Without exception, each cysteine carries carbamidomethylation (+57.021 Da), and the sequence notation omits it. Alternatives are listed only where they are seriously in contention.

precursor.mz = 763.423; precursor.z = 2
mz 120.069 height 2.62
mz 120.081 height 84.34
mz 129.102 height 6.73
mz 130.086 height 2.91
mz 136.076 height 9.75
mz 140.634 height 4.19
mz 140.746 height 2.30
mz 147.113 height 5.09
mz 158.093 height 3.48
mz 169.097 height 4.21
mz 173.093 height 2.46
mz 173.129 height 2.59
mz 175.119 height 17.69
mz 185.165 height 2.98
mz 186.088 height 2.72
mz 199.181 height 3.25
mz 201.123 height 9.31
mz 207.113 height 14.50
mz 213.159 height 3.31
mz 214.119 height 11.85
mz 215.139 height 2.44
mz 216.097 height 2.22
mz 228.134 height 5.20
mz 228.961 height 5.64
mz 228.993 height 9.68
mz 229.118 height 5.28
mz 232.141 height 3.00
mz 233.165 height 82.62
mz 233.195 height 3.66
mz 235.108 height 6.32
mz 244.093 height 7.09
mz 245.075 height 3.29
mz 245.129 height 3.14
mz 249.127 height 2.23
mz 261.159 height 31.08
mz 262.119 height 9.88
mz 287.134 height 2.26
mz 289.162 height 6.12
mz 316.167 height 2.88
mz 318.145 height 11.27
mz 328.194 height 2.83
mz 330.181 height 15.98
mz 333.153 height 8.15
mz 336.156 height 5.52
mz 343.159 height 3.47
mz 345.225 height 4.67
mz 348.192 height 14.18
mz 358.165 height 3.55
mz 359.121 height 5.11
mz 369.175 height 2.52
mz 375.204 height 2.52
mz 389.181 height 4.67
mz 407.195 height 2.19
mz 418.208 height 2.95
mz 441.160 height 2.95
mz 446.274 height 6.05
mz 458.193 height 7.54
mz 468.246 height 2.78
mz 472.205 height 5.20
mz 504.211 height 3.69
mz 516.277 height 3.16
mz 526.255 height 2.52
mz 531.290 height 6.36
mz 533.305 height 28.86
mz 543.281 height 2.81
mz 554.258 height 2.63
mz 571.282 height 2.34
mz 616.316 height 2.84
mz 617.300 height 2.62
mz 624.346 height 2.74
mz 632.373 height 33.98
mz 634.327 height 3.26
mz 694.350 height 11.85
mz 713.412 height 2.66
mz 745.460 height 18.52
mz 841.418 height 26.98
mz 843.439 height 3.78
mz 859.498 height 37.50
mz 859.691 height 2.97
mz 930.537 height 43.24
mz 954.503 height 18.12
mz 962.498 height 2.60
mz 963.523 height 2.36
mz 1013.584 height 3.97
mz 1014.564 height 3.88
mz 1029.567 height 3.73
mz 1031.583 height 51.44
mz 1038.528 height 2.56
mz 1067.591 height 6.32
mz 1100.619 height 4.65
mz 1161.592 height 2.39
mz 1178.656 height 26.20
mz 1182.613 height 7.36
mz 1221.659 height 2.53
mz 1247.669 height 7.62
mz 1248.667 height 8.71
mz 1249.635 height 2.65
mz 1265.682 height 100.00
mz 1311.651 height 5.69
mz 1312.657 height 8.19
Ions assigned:
120.081  immonium F
158.093  y1-NH3
173.093  int TA
173.129  int IS-CO
175.119  y1
185.165  int LV-CO
186.088  int AN
201.123  int IS
207.113  int SF-CO
213.159  int LV
228.134  int NL
233.165  a2
235.108  int SF
261.159  b2
287.134  int TAN
318.145  int SFT-H2O
328.194  y3-NH3
330.181  b3-H2O
336.156  int SFT
345.225  y3
348.192  b3
407.195  int SFTA
446.274  y4
516.277  y5-NH3
533.305  y5
624.346  y12-H2O++
632.373  y6
745.460  y7
859.498  y8
930.537  y9
1013.584  y10-H2O
1014.564  y10-NH3
1031.583  y10
1178.656  y11
1247.669  y12-H2O
1248.667  y12-NH3
1265.682  y12
Best candidate: FISFTANLVSTGLR
Assignment confidence: 0.70
Other possibilities: FLSFTANLVSTGLR (prob. 0.25)
Leucine and isoleucine cannot be told apart here.
Measured neutral mass: 1524.831 Da
Another precursor seems to contribute: VNEDLIFYLENR [z=2] - b2 214.119, y2 289.162, b3 343.159, y3 418.208, y4 531.290, y5 694.350, y6 841.418, y7 954.503, y8 1067.591, y9 1182.613, y10 1311.651

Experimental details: Conditions of this sample: organism: Metallosphaera javensis and Candidatus Micrarchaeota ARM-1; material: whole cells; treatment: co-culture with symbiont ARM-1. Proteolytic enzyme: trypsin. For these measurements the instrument was Orbitrap Exploris 480 and fragmentation was done by HCD.